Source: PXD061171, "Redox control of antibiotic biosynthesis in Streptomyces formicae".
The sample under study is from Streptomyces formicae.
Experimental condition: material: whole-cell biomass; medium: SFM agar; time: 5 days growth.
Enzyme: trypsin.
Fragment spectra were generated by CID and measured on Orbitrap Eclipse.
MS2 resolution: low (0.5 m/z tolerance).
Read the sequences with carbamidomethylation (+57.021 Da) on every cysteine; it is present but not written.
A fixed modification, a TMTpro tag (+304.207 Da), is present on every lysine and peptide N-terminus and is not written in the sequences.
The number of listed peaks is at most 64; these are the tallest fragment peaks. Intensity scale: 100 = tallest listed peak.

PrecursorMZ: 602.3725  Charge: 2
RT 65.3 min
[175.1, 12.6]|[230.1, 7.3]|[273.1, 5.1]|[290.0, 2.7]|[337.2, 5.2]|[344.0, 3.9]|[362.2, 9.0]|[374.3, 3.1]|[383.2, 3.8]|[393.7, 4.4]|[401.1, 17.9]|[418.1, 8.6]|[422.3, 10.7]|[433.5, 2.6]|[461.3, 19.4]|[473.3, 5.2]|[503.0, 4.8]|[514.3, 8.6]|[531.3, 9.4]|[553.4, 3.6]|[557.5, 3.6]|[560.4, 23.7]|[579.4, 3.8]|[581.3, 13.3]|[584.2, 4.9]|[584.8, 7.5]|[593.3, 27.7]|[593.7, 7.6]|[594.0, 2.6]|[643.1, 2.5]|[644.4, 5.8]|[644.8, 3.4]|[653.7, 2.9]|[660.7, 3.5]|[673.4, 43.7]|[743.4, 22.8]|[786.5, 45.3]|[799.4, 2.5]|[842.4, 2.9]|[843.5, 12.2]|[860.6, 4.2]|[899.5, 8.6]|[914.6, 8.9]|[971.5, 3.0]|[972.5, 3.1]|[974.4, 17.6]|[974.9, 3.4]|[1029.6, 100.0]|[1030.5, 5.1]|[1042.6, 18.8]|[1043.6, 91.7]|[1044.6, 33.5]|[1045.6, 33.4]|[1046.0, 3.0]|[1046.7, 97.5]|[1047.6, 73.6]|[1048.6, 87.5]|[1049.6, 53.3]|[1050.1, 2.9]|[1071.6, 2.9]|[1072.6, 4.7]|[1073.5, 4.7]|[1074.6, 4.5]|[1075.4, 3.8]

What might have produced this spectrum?
GVVLIGADR
Match probability: 99%

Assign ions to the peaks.
y1 at 175.1 | y2 at 290.0 | y4 at 418.1 | y5 at 531.3 | y6 at 644.4 | y7 at 743.4 | y8 at 842.4 | b1 at 362.2 | b2 at 461.3 | b3 at 560.4 | b4 at 673.4 | b5 at 786.5 | b6 at 843.5 | b7 at 914.6 | b8 at 1029.6 | y2-NH3 at 273.1 | y3-NH3 at 344.0 | y4-NH3 at 401.1 | y5-NH3 at 514.3 | prec-H2O²⁺ at 593.3 | b8+i at 1030.5

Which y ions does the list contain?
y1, y2, y4, y5, y6, y7 and y8.

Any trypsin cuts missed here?
None were missed.

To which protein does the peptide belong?
UDP-N-acetylmuramoylalanine--D-glutamate ligase (murD, A0ABY3WXR9), residues 397 to 405.

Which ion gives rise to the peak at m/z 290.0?
What appears at m/z 290.0 is y2, namely the last 2 residues (DR), charge 1+.